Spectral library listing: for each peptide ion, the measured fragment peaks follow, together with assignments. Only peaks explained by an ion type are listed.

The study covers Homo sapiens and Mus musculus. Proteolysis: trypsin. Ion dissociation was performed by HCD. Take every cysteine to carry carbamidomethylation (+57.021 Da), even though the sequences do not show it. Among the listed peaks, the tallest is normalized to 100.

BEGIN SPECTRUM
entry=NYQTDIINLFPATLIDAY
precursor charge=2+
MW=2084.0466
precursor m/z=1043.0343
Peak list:
101.071/23 immonium Q
120.081/100 immonium F
136.076/43 immonium Y
182.081/33 y1
235.108/14 y2-H2O
250.120/20 a2
252.135/79 internal PAT-H2O
253.116/20 y2
270.145/50 internal PAT
278.115/17 b2
300.155/20 internal IDA
316.166/57 internal FPA
341.220/15 internal IIN
345.140/17 internal QTD
383.230/61 internal PATL
406.170/30 b3
417.214/24 internal FPAT
443.250/16 internal TDII
458.225/14 internal QTDI
611.341/49 internal PATLID
622.243/25 b5
718.306/19 b6-NH3
735.331/24 b6
831.390/14 b7-NH3
848.428/16 b7
863.452/40 y8
962.461/14 b8
1010.517/21 y9
1075.539/31 b9
1205.594/17 b10-NH3
1222.623/19 b10
END SPECTRUM
Reliability: almost certain, 99%

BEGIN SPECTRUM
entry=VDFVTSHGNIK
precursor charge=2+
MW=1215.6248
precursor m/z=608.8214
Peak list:
110.072/13 immonium H
120.081/100 immonium F
129.102/18 y1-H2O
130.086/11 y1-NH3
147.113/25 y1
187.108/19 a2
215.103/17 b2
362.172/19 b3
431.259/8 y4
501.772/8 y9 2+
655.354/11 y6
756.401/28 y7
855.464/13 y8
1002.539/9 y9
1117.555/6 y10
END SPECTRUM
Reliability: almost certain, 99%

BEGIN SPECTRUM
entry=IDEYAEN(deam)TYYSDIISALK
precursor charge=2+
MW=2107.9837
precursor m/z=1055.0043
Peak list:
102.056/16 immonium E
129.103/23 y1-H2O
130.086/16 y1-NH3
136.076/69 immonium Y
147.113/31 y1
201.087/19 internal AE
201.123/23 a2
207.114/10 internal YA-CO
229.119/88 b2
235.108/28 internal YA
245.077/47 internal DE
247.108/13 internal TY-H2O
260.197/16 y2
265.118/18 internal TY
293.112/18 internal EY
358.162/100 b3
364.151/19 internal EYA
380.145/12 internal N(deam)TY
408.140/54 internal DEY
418.268/52 y4
493.230/20 a4
521.228/18 b4
531.345/28 y5
592.266/10 b5
644.435/16 y6
846.498/28 y8
1009.558/31 y9
1172.622/41 y10
1273.684/12 y11
1388.702/54 y12
1499.738/12 y13-H2O
1517.735/33 y13
1588.766/25 y14
END SPECTRUM
Reliability: highly likely, 95%